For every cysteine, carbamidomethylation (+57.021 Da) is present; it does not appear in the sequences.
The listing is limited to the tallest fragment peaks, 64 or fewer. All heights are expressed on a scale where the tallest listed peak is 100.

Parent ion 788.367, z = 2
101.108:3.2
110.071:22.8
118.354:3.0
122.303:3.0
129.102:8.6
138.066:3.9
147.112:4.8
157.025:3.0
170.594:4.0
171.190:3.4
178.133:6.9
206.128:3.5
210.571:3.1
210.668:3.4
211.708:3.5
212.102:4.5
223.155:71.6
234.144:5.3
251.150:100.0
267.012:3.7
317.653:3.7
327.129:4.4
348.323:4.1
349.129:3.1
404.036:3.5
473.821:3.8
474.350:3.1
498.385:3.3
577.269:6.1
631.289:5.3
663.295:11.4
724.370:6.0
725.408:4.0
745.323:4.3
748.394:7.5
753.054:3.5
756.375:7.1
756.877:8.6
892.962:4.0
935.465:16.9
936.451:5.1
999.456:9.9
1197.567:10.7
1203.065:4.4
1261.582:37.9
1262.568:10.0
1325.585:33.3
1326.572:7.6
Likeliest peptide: HLPNDPM(ox)FQM(ox)VSK, probability 0.90
Modifications: oxidation on M7 and oxidation on M10 | Cleavages seen: 4 of 12 | Source protein: Citrate synthase (AXG93_4776s1100, A0A176VS79) | Neutral mass: 1574.719 Da
Interpreted peaks:
101.108:3.2 <immonium K>
110.071:22.8 <immonium H>
118.354:3.0 <?>
122.303:3.0 <?>
129.102:8.6 <y_1-H2O>
138.066:3.9 <?>
147.112:4.8 <y_1>
157.025:3.0 <?>
170.594:4.0 <?>
171.190:3.4 <?>
178.133:6.9 <?>
206.128:3.5 <?>
210.571:3.1 <?>
210.668:3.4 <?>
211.708:3.5 <?>
212.102:4.5 <internal PN>
223.155:71.6 <a_2>
234.144:5.3 <y_2>
251.150:100.0 <b_2>
267.012:3.7 <?>
317.653:3.7 <?>
327.129:4.4 <internal PND>
348.323:4.1 <?>
349.129:3.1 <?>
404.036:3.5 <?>
473.821:3.8 <?>
474.350:3.1 <?>
498.385:3.3 <?>
577.269:6.1 <b_5>
631.289:5.3 <?>
663.295:11.4 <y_11^2>
724.370:6.0 <?>
725.408:4.0 <?>
745.323:4.3 <?>
748.394:7.5 <?>
753.054:3.5 <?>
756.375:7.1 <?>
756.877:8.6 <?>
892.962:4.0 <?>
935.465:16.9 <y_8-CH4SO>
936.451:5.1 <?>
999.456:9.9 <y_8>
1197.567:10.7 <?>
1203.065:4.4 <?>
1261.582:37.9 <y_11-CH4SO>
1262.568:10.0 <?>
1325.585:33.3 <y_11>
1326.572:7.6 <?>

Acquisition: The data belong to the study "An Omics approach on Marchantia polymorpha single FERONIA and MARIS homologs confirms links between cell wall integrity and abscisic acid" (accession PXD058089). Sample origin: Marchantia polymorpha. Sample conditions: run type: fraction series; material: thallus with rhizoids; pooled conditions: Tak-1, Tak-2, Mpfer-1, Mpmri-1; extract: strong cation exchange fractionation; fraction: SCX fraction 8. Protease used: trypsin. For these measurements the instrument was Q Exactive Plus and fragmentation was done by HCD.